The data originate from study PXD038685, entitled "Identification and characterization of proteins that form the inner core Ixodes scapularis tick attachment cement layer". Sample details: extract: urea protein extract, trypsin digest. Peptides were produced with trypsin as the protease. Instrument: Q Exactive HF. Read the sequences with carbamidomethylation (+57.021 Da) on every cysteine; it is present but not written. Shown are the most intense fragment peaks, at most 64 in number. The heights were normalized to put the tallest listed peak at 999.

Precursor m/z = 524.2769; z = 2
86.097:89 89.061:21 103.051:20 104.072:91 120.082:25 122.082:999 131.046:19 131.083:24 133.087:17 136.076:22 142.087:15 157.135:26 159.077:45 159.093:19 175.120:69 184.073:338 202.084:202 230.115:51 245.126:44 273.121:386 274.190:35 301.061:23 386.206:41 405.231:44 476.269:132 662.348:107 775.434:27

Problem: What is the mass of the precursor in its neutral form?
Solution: It comes to 1046.539 Da, via (m/z − 1.00728) × 2.

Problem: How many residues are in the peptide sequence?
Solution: Residue count: 9.

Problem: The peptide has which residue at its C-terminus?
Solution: R, arginine.

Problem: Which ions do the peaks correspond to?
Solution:
86.097,L/I immonium
103.051,a1+
131.046,b1+
159.093,W immonium
175.120,y1+
184.073,b2-H2O+
202.084,b2+
245.126,a3+
273.121,b3+
274.190,y2+
386.206,b4+
405.231,y3+
476.269,y4+
662.348,y5+
775.434,y6+

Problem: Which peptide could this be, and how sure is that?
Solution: [Carbamyl]-SAALWAMVR
Conf.: probable, 90%

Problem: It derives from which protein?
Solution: Putative vitellogenin-2 (A0A4D5RGL4, Ixodes scapularis), residues 543 to 551 (shared; other genes: 2).